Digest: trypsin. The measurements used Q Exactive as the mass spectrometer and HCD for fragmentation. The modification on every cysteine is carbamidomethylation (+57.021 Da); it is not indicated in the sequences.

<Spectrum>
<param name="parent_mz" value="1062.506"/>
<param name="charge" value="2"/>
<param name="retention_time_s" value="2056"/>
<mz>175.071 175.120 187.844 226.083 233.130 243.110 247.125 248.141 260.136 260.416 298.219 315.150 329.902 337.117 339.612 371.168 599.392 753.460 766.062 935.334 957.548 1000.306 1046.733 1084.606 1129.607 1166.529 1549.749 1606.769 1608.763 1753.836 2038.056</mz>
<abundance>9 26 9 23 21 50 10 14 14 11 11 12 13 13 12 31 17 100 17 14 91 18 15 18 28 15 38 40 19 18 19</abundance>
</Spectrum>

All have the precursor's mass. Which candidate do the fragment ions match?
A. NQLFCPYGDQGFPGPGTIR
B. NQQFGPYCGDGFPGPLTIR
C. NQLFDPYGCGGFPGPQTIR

B, peptide NQQFGPYCGDGFPGPLTIR. Matched b and y ions by option: 2 for A, 10 for B and 2 for C.

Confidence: confident
Marked peaks: [(175.120, "y1"), (226.083, "b2-NH3"), (243.110, "b2"), (371.168, "b3"), (599.392, "y5"), (753.460, "y7"), (957.548, "y9"), (1129.607, "y11"), (1549.749, "y14"), (1606.769, "y15"), (1753.836, "y16")]